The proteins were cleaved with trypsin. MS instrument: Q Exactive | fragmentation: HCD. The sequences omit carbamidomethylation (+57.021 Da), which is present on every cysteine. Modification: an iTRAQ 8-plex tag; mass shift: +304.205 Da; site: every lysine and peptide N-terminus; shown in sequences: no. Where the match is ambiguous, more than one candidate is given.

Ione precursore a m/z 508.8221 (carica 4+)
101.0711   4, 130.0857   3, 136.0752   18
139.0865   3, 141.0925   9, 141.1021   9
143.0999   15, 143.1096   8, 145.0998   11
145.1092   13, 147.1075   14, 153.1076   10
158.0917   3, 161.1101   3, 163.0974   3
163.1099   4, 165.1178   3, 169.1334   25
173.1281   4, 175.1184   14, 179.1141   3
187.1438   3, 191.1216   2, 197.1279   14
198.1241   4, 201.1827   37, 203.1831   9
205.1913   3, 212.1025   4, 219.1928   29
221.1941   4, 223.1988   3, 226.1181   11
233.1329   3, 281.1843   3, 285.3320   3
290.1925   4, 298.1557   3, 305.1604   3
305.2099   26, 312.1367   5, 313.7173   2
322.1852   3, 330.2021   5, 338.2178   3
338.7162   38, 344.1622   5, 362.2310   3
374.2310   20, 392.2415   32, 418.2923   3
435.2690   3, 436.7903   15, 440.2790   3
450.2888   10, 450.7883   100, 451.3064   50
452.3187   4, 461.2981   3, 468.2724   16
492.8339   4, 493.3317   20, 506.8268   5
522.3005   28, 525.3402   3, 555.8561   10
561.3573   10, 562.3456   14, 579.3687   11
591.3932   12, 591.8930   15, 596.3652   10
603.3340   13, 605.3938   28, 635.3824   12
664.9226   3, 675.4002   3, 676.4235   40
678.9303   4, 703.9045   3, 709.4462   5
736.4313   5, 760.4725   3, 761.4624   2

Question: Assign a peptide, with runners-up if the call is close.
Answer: {"YKLPVFPQK": 0.99}

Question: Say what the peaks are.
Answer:
m/z 579.37: y2
m/z 290.19: y2²⁺
m/z 676.42: y3
m/z 338.72: y3²⁺
m/z 468.27: b1
m/z 450.79: b2²⁺
m/z 555.86: b4²⁺
m/z 605.39: b5²⁺
m/z 678.93: b6²⁺
m/z 562.35: y2-NH3
m/z 330.20: y3-NH3²⁺
m/z 440.28: a1
m/z 101.07: immonium Q
m/z 136.08: immonium Y
m/z 305.21: tag ion

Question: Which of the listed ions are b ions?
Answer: b1, b2, b4, b5 and b6.

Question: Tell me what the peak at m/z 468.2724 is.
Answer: Identity of m/z 468.2724: b1 - the first residue (Y), charge 1+.

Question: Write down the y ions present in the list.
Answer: y2 and y3.